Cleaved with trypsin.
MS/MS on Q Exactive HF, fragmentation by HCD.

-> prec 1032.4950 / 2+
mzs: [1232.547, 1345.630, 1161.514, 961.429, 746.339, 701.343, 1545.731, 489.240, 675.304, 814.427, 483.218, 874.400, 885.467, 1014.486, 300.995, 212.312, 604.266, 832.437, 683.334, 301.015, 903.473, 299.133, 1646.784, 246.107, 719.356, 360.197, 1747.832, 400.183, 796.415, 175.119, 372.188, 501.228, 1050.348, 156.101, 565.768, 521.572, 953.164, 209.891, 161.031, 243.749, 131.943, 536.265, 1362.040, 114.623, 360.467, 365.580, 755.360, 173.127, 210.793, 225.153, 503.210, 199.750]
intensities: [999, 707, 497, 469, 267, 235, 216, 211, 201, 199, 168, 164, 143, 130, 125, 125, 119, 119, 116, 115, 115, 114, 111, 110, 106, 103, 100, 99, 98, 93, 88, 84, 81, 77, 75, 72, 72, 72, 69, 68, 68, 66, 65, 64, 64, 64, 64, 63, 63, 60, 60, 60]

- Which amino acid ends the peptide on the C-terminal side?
  R, arginine.

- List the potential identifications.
  SGTATTK(lac)LAEASQAADEANR, fairly confident, 90%

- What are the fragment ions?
  175.119: y1; 246.107: b3; 299.133: b4-H2O; 360.197: y3; 400.183: b5-H2O; 489.240: y4; 501.228: b6-H2O; 604.266: y5; 675.304: y6; 701.343: b7-H2O; 719.356: b7; 746.339: y7; 814.427: b8-H2O; 832.437: b8; 874.400: y8; 885.467: b9-H2O; 903.473: b9; 961.429: y9; 1161.514: y11; 1232.547: y12; 1345.630: y13; 1545.731: y14; 1646.784: y15; 1747.832: y16